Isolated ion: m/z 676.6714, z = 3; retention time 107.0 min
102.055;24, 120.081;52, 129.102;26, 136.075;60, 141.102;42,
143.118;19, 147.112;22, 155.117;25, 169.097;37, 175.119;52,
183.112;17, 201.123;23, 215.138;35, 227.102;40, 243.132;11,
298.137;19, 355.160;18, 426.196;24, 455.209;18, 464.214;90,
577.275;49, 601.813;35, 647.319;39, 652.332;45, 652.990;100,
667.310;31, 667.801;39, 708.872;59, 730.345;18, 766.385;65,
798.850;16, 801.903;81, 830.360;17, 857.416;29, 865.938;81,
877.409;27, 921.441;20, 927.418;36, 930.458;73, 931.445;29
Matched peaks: {"y1+": 175.119, "y11++": 601.813, "y12++": 652.332, "y13++": 708.872, "y14++": 766.385, "y15++": 801.903, "y16++": 865.938, "y17++": 930.458, "y18+++": 652.990, "b2+": 169.097, "b3+": 298.137, "b4+": 426.196, "y16-NH3++": 857.416, "y17-H2O++": 921.441, "a2+": 141.102, "int. LT": 215.138, "int. PE": 227.102, "int. EL": 243.132, "int. PEQ": 355.160, "immonium E": 102.055}
Peptide call: APEQADLTGGALDRSELER 90%
PTMs: none
Elemental formula: C83H138N26O33
Error: +0.2 ppm
Intensity explained: 58%
Cleavages seen: 9 of 18
Protein: Inactive rhomboid protein 1 (RHBDF1, Q96CC6)
Organism: Homo sapiens
Observed mass: 2026.992 Da

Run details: Organism: Homo sapiens. The sample: material: colorectal tissue, microdissected cells (FFPE); clinical group: cancer. The protease here was trypsin. Note that fragmentation was by HCD.